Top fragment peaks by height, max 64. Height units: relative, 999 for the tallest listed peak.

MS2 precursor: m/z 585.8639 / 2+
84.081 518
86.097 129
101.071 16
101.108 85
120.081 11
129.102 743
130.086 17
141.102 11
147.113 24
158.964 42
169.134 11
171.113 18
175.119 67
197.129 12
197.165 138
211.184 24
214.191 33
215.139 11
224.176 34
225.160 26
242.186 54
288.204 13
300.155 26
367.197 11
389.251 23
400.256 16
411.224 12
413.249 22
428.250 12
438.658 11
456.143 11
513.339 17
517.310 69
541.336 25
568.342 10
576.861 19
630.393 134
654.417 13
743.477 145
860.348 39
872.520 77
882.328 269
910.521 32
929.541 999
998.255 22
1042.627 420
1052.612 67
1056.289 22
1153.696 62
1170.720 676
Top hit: KIGEIIQTLR
Confidence in the match: near certain
Modified residues: none
Molecular formula: C52H95N15O15
Calculated mass: 1169.7132 Da
Precursor mass error: +0.0 ppm
Cleavages seen: 9 of 9
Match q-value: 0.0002
Source protein: Protein translocase SecE subunit (secE, A0A060HV35)
Order not fixed by the main ion series: none
What each peak is: 84.08 = Imm-K-NH3, 86.10 = Imm-L/I, 101.07 = Imm-Q, 101.11 = a1, 171.11 = internal IG, 175.12 = y1, 197.13 = internal TL-H2O, 214.19 = a2, 215.14 = internal TL, 224.18 = b2-H2O, 225.16 = b2-NH3, 242.19 = b2, 288.20 = y2, 300.16 = internal IGE, 389.25 = y3, 400.26 = a4, 411.22 = b4-NH3, 428.25 = b4, 513.34 = a5, 517.31 = y4, 541.34 = b5, 576.86 = precursor-H2O++, 630.39 = y5, 654.42 = b6, 743.48 = y6, 872.52 = y7, 929.54 = y8, 1042.63 = y9, 1170.72 = precursor

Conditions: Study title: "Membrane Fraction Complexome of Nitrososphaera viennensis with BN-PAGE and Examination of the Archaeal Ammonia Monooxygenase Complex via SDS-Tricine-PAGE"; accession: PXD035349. Sample origin: Nitrososphaera viennensis EN76. Conditions of this sample: strain: EN76; material: membrane fraction; medium: freshwater medium with ammonium chloride and pyruvate; setting: continuous bioreactor culture; extract: n-dodecyl-beta-D-maltoside solubilised membrane proteins, gel bands. Digest: trypsin. The spectra were recorded on Q Exactive HF. Fragments with a clear isotope pattern were recalculated as singly charged ions.